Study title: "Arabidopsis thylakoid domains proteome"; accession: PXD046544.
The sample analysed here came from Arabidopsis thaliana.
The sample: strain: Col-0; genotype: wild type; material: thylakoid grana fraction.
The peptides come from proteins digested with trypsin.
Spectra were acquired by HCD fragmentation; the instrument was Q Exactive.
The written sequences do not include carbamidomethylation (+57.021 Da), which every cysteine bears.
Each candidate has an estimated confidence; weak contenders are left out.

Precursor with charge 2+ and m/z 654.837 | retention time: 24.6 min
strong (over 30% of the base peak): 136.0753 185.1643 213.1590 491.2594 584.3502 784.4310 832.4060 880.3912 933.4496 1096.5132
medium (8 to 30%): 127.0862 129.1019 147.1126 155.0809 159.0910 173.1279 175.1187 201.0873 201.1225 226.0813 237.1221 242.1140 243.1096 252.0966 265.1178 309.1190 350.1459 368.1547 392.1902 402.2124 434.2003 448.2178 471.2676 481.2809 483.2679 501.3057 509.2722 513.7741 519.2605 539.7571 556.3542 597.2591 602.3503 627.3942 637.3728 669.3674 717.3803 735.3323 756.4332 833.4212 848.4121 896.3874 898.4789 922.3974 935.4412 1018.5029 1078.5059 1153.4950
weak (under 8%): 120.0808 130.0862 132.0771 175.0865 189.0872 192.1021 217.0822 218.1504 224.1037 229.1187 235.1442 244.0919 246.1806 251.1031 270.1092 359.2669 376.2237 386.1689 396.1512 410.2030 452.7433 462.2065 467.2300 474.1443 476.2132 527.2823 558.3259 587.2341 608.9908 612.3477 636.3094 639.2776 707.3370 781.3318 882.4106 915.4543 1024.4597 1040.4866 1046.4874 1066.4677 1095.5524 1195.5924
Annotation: 147.1126 (y1+ +K), 246.1806 (y2+ +V), 359.2669 (y3+ +I), 602.3503 (y6+ +GGE), 717.3803 (y7+ +D), 832.4060 (y8+ +N(deam)), 933.4496 (y9+ +T), 467.2300 (y9++), 1096.5132 (y10+ +Y), 1195.5924 (y11+ +V), 213.1590 (b2+ +LV), 376.2237 (b3+ +Y), 707.3370 (b6+ +TN(deam)D), 129.1019 (y1-H2O+), 130.0862 (y1-NH3+), 584.3502 (y6-H2O+), 915.4543 (y9-H2O+), 1078.5059 (y10-H2O+), 539.7571 (y10-H2O++), 185.1643 (a2+), 226.0813 (internal GGE-H2O), 244.0919 (internal GGE), 136.0753 (Y immonium)
Hits:
1. LVYTN(deam)DGGEIVK: 99%
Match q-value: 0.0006
Observed mass: 1307.659 Da
Order not shown by the fragments: G7-E9